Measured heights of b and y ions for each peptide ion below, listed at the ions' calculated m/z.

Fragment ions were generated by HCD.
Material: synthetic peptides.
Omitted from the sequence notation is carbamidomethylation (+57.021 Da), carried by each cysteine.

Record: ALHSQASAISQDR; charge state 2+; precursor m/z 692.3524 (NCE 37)
175.119 357 y1+
290.146 30 y2+
322.187 447 b3+
409.219 84 b4+
505.237 142 y4+
537.278 42 b5+
600.292 163 y11++
618.321 83 y5+
689.358 70 y6+
776.390 311 y7+
847.427 339 y8+
975.485 391 y9+
1062.517 999 y10+
1199.576 73 y11+

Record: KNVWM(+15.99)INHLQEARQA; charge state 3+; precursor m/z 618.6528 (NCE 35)
218.114 56 y2+
243.145 204 b2+
342.214 147 b3+
374.215 169 y3+
445.252 491 y4+
476.752 226 y8++
520.261 197 b8++
528.293 60 b4+
533.773 166 y9++
574.294 354 y5+
576.803 37 b9++
590.315 139 y10++
640.832 36 b10++
663.833 158 y11++
675.328 48 b5+
702.353 999 y6+
705.353 35 b11++
756.872 211 y12++
788.412 73 b6+
806.407 132 y13++
815.437 525 y7+
863.428 186 y14++
902.455 83 b7+
952.496 182 y8+
1066.539 286 y9+
1179.623 90 y10+

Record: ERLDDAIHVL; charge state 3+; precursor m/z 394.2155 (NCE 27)
132.102 677 y1+
231.170 91 y2+
241.160 35 y4++
276.679 98 y5++
286.151 156 b2+
315.148 34 b5++
368.229 811 y3+
399.235 48 b3+
475.738 140 b8++
481.313 840 y4+
514.262 320 b4+
552.350 309 y5+
629.289 999 b5+
667.377 153 y6+
700.326 128 b6+
813.410 180 b7+